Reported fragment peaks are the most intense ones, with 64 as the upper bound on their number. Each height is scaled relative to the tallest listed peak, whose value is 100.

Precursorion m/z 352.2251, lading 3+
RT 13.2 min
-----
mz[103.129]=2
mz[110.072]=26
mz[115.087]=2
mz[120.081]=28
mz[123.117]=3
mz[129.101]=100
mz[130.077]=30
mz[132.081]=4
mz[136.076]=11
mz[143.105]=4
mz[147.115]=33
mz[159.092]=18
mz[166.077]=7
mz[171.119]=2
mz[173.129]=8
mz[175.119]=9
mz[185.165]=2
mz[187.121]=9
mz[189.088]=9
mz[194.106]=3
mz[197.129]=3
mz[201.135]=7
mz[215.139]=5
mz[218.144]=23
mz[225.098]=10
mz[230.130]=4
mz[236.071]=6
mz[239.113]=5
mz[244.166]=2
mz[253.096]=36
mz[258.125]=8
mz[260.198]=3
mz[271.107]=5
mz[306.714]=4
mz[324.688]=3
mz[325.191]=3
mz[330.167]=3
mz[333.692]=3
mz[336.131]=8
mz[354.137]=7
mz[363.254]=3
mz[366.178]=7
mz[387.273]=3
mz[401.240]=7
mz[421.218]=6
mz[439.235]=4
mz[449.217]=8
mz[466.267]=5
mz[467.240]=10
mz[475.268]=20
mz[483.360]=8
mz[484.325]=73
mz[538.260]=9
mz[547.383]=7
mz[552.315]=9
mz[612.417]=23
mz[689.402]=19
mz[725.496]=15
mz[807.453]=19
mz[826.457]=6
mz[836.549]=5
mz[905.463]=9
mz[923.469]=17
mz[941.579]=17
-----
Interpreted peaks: y1 +R (175.119), y3 +VI (387.273), y4 +P (484.325), y5 +K (612.417), y5^2+ (306.714), y6 +I (725.496), y6^2+ (363.254), y8 +SE (941.579), b3 +LSE (330.167), a2 (173.129)
Matches:
1. LSEIKPVIR, 99%
Theoretical neutral mass: 1053.6546 Da
Matched intensity: 21%
Order taken from the database: S2-E3, V7-I8

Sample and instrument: For digestion, trypsin was used.